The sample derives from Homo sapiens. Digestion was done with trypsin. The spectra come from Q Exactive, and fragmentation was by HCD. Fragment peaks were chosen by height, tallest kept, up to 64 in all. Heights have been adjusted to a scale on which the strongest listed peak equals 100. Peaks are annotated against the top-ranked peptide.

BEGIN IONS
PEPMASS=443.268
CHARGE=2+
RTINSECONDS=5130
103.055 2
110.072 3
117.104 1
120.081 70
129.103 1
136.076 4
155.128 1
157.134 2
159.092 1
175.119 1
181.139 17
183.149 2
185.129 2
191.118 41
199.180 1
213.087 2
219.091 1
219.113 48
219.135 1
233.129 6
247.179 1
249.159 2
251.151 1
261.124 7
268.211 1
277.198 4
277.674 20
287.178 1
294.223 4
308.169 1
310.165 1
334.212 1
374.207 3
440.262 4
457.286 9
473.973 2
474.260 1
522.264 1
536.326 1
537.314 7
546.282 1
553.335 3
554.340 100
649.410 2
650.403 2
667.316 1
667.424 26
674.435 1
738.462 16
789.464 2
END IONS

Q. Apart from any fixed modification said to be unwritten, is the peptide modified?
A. Yes (a heavy SILAC label on R7).

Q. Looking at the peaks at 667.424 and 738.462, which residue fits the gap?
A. Observed 71.038, residue mass 71.037, matched to alanine (A).

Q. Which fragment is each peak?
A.
| m/z | ion |
|---|---|
| 181.14 | y1 |
| 294.22 | y2 |
| 457.29 | y3 |
| 554.34 | y4 |
| 277.67 | y4^2 |
| 667.42 | y5 |
| 334.21 | y5^2 |
| 738.46 | y6 |
| 219.11 | b2 |
| 277.20 | y2-NH3 |
| 440.26 | y3-NH3 |
| 536.33 | y4-H2O |
| 537.31 | y4-NH3 |
| 650.40 | y5-NH3 |
| 191.12 | a2 |
| 157.13 | internal AL-CO |
| 185.13 | internal AL |
| 233.13 | internal PY-CO |
| 261.12 | internal PY |
| 374.21 | internal LPY |
| 120.08 | imm. F |
| 136.08 | imm. Y |

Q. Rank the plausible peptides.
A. FALPYIR[Label:13C(6)] (near certain, 99%)

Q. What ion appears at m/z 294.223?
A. The signal at m/z 294.223 corresponds to y2, namely the last 2 residues (IR), charge 1+.

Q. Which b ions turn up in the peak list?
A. b2.

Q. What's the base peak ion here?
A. m/z 554.340 is y4: the last 4 residues (PYIR), charge 1+.